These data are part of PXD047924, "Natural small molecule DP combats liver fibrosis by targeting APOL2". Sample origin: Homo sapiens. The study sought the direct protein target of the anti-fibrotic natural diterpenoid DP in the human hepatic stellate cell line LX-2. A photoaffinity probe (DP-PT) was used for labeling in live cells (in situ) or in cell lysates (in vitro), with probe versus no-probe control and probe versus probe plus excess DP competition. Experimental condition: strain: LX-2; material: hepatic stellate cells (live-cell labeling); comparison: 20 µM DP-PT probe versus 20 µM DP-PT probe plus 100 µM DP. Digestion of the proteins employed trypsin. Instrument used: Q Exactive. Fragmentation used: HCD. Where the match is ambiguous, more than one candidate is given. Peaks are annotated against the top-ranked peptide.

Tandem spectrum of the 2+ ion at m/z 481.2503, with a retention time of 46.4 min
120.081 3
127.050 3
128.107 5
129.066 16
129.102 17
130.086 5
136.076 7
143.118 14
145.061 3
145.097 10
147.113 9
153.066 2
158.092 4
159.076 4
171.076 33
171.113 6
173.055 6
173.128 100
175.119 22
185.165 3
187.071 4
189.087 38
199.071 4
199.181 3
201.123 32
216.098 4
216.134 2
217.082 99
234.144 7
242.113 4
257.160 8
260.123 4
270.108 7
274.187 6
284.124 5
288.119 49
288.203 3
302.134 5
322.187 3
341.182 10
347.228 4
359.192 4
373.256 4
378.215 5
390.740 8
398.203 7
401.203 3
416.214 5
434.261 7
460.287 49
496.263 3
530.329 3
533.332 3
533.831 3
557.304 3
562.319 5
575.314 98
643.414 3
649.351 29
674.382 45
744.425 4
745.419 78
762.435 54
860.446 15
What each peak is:
175.119,y1
274.187,y2
373.256,y3
460.287,y4
575.314,y5
674.382,y6
745.419,y7
860.446,y8
217.082,b2
288.119,b3
158.092,y1-17
257.160,y2-17
557.304,y5-18
199.071,b2-18
270.108,b3-18
189.087,a2
260.123,a3
143.118,internal-AV-28
159.076,internal-DA-28
171.113,internal-AV
187.071,internal-DA
284.124,internal-VDS-18
302.134,internal-VDS
401.203,internal-VDSV
Peptide matches:
1) TDAVDSVVR (99%)
Elemental formula: C39H68N12O16
Monoisotopic mass: 960.4876 Da
Precursor mass error: -1.6 ppm
Taxon: Homo sapiens
Residues whose order the peaks leave open: none